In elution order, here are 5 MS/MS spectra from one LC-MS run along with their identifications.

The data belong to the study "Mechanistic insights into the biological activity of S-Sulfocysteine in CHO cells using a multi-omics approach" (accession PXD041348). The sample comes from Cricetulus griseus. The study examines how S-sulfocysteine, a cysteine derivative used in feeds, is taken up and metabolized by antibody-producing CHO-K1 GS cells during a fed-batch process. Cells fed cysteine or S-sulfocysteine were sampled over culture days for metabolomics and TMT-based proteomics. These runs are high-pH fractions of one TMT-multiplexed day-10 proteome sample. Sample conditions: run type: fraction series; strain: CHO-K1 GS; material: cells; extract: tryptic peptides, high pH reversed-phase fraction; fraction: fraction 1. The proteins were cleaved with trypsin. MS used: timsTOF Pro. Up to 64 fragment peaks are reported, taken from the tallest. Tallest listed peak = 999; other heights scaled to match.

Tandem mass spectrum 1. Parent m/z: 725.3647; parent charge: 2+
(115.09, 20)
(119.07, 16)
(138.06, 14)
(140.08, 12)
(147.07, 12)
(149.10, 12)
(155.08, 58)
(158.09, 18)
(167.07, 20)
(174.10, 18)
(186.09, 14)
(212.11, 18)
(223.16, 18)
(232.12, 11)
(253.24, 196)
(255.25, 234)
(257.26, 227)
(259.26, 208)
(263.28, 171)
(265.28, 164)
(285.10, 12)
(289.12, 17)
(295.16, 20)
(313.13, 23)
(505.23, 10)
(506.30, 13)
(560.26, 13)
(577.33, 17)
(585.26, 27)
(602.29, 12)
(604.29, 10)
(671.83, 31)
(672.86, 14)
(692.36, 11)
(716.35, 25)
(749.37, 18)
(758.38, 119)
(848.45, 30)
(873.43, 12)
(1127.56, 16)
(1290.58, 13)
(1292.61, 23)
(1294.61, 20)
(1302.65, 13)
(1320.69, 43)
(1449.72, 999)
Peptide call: [TMTpro]-SNADGVPGGSRE (90%)
Annotated peaks: {"y(5)": 505.23, "b(2)": 506.30, "b(3)": 577.33, "y(6)-NH3": 585.26, "y(6)": 602.29, "b(4)": 692.36, "parent-H2O^2": 716.35, "b(5)": 749.37, "y(8)": 758.38, "b(6)": 848.45, "b(11)": 1302.65, "parent": 1449.72}

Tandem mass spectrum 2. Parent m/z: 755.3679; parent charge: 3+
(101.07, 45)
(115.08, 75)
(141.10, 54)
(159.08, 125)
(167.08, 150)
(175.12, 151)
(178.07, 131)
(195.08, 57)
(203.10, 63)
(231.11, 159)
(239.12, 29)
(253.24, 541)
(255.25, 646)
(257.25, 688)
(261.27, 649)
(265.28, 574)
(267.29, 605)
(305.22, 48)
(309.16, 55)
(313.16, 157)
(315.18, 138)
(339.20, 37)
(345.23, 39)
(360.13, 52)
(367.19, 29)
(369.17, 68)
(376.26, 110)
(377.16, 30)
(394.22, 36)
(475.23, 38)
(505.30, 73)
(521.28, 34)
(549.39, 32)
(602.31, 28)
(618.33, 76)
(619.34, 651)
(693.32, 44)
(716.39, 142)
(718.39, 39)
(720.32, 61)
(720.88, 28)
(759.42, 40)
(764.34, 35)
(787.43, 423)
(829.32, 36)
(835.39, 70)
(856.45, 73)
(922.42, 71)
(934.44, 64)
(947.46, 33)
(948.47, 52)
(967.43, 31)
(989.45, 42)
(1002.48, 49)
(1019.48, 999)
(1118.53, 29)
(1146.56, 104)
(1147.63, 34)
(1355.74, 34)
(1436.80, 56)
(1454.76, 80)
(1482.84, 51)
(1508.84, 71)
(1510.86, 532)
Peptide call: [TMTpro]-AENPAC[Carbamidomethyl]QAVPSAASSASGER (99%)
Annotated peaks: {"immonium Q": 101.07, "AC[Carbamidomethyl]Q internal": 360.13, "b(2)": 505.30, "b(3)-NH3": 602.31, "b(3)": 619.34, "y(7)": 693.32, "b(4)": 716.39, "b(5)": 787.43, "y(9)": 835.39, "y(10)": 922.42, "b(6)": 947.46, "y(11)": 1019.48, "y(12)": 1118.53, "b(8)": 1146.56}

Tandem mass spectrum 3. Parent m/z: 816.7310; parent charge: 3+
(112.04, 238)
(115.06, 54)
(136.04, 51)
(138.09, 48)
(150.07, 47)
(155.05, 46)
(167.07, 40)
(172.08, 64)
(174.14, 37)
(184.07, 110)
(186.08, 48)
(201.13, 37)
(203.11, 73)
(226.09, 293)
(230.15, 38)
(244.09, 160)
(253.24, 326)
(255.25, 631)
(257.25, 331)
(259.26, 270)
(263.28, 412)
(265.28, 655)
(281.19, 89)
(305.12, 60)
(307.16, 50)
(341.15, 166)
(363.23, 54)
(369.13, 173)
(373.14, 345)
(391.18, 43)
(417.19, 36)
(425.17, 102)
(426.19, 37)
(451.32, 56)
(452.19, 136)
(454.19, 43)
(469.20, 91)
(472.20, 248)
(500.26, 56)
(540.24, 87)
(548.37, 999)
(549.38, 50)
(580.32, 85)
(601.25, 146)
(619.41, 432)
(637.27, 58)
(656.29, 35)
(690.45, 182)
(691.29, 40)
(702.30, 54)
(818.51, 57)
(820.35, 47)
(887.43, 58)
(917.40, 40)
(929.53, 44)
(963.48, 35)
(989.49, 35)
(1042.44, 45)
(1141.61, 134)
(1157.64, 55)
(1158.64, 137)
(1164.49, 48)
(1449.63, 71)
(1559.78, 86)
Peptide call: [Acetyl]-SNEVETSTTNGQPDQQAAPK[TMTpro] (99%)
Annotated peaks: {"b(2)-H2O": 226.09, "b(2)": 244.09, "QPD internal": 341.15, "b(3)": 373.14, "y(1)": 451.32, "b(4)-H2O": 454.19, "b(4)": 472.20, "PDQQA internal": 540.24, "y(2)": 548.37, "b(5)": 601.25, "y(3)": 619.41, "y(4)": 690.45, "b(6)": 702.30, "y(5)": 818.51, "y(6)-NH3": 929.53, "y(8)-NH3": 1141.61, "y(8)": 1158.64}

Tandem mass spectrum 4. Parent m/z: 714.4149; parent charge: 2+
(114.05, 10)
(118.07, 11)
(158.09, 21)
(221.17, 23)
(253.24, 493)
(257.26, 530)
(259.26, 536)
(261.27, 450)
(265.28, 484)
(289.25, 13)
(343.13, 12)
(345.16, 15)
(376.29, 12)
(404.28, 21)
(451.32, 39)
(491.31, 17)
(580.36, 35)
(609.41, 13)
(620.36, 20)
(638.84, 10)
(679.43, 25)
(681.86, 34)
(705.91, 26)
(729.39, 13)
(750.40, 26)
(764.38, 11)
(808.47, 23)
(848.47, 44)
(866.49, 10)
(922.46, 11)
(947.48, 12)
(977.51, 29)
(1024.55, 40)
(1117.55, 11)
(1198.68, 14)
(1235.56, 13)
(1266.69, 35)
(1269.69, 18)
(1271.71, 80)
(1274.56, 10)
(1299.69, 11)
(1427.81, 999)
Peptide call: [TMTpro]-VSEEVEK[TMTpro] (90%)
Annotated peaks: {"a(1)": 376.29, "b(1)": 404.28, "y(1)": 451.32, "b(2)": 491.31, "y(2)": 580.36, "b(3)": 620.36, "y(3)": 679.43, "parent-NH3^2": 705.91, "y(4)": 808.47, "b(5)": 848.47, "b(6)": 977.51, "y(6)": 1024.55, "parent": 1427.81}

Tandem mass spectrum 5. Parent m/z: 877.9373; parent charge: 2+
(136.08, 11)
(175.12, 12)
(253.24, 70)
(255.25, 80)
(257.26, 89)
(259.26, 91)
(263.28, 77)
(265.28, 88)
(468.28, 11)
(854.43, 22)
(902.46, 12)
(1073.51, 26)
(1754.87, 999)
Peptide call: [TMTpro]-YVDGDLC[Carbamidomethyl]PDQIR (90%)
Annotated peaks: {"immonium Y": 136.08, "y(1)": 175.12, "b(1)": 468.28, "b(5)": 854.43, "y(9)": 1073.51, "parent": 1754.87}